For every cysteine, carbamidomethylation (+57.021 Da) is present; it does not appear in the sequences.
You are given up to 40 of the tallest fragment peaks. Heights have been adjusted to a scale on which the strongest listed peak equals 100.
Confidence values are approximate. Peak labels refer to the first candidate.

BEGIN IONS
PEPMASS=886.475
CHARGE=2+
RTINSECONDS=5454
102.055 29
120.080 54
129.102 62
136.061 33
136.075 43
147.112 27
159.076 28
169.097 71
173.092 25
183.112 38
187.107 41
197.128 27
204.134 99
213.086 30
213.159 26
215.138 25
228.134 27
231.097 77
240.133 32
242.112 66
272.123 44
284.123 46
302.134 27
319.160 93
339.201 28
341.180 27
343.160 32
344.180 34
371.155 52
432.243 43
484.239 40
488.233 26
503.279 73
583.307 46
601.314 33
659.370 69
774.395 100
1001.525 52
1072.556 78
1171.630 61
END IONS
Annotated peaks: 147.112 is y1+ | 204.134 is y2+ | 319.160 is y3+ | 432.243 is y4+ | 503.279 is y5+ | 659.370 is y7+ | 774.395 is y8+ | 1001.525 is y10+ | 1072.556 is y11+ | 1171.630 is y12+ | 187.107 is b2+ | 488.233 is b5+ | 601.314 is b6+ | 129.102 is y1-H2O+ | 302.134 is y3-NH3+ | 169.097 is b2-H2O+ | 240.133 is b3-H2O+ | 341.180 is b4-H2O+ | 583.307 is b6-H2O+ | 159.076 is internal-SA | 173.092 is internal-AT | 213.086 is internal-TE-H2O | 213.159 is internal-IV | 228.134 is internal-NL | 231.097 is internal-TE | 272.123 is internal-N[Deamidated]GV | 343.160 is internal-NLN[Deamidated] | 344.180 is internal-TEI | 102.055 is immonium E
Proposed peptide: VSATEIVANLN[Deamidated]GVALDGK
Confidence: 99%
PTMs: deamidation on N11
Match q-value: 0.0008
Source protein: Bm5116 (Bm1_29220, A0A0K0JHL4)
Protein positions: 146-163
Neutral mass: 1770.935 Da
Order not fixed by the main ion series: V1-S2, A3-E5, N9-L10, G12-V13

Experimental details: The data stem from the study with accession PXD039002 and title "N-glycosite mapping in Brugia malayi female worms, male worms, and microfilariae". The sample was obtained from Brugia malayi. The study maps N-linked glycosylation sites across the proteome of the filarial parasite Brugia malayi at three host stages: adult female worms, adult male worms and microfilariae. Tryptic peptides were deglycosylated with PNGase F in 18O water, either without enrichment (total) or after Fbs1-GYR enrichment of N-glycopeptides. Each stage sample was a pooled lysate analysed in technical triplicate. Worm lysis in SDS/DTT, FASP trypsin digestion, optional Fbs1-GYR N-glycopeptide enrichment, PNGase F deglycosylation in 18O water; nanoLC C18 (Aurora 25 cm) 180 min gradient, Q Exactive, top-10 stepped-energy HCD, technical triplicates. Recorded for this sample: material: microfilariae; time: microfilariae; treatment: PNGase F deglycosylation in 18O water; extract: total tryptic peptides (no enrichment). Proteins were proteolysed with trypsin. MS instrument: Q Exactive | fragmentation: HCD.